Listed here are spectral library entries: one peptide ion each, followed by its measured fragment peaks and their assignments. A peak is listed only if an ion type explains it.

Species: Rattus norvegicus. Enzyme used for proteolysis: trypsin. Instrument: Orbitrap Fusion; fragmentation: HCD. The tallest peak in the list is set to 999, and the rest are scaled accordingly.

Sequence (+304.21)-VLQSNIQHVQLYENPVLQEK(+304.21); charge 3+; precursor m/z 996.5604
197.1284	146	PV internal
237.1347	138	HV internal
242.1498	152	LQ internal
305.2143	401	whole tag
365.1931	145	QHV internal
376.2878	149	a1
404.2828	518	b1
451.3198	999	y1
517.3668	347	b2
580.3623	487	y2
612.8543	979	b8 2+
645.4252	299	b3
662.3890	551	b9 2+
691.3944	181	y3-NH3
708.4211	409	y3
726.4182	780	b10 2+
782.9602	303	b11 2+
821.5052	483	y4
846.5002	596	b5
959.5842	418	b6
986.0342	145	b14 2+
1017.6260	558	y6
1087.6425	686	b7
1131.6682	140	y7
Match probability: 99%